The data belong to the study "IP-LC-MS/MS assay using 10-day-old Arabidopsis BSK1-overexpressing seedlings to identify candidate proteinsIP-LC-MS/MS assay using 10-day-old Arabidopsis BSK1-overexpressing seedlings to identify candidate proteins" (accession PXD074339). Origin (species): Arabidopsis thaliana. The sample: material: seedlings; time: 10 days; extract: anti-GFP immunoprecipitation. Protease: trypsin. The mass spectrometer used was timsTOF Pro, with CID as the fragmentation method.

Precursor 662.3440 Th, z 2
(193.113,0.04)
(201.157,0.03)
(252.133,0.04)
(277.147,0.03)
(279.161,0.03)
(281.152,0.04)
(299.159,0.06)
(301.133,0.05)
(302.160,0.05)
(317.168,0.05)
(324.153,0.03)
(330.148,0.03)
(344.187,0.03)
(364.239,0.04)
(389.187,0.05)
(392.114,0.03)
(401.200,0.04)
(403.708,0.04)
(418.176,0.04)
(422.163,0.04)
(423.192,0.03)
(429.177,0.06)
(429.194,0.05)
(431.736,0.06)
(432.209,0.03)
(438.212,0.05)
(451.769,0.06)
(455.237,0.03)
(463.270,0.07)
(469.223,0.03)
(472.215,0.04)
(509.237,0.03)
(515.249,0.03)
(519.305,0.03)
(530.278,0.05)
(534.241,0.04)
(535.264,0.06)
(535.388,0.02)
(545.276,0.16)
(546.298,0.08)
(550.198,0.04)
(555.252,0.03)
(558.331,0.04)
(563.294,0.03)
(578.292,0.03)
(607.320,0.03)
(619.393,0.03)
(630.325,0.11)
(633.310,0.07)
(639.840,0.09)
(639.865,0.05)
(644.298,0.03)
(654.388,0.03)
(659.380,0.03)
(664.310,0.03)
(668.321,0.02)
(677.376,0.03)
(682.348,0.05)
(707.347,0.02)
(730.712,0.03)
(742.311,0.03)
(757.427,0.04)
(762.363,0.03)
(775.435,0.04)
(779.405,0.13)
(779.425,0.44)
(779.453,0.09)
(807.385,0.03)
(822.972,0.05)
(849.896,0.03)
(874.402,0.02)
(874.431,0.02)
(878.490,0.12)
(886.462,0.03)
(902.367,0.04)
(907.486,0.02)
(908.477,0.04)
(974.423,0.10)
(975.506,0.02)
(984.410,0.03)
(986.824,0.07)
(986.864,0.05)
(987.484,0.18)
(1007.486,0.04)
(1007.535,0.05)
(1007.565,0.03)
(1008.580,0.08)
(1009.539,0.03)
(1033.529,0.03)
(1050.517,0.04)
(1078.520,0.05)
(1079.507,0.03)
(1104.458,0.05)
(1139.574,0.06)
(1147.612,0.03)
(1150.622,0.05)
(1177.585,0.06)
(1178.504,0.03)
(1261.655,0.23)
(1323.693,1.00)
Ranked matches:
  K[+57.0215]MEVPYC[+57.0215]IVK, 0.20
  KM[+57.0215]EVPYC[+57.0215]IVK, 0.15
The doubt is over which residue is modified.
Peaks accounted for for the leading candidate: 519.305 = y4 | 779.425 = y6 | 878.490 = y7 | 1007.535 = y8 | 317.168 = b2 | 545.276 = b4 | 1078.520 = b8 | 1177.585 = b9 | 299.159 = b2-H2O | 429.177 = b3-NH3 | 1050.517 = a8 | 1323.693 = parent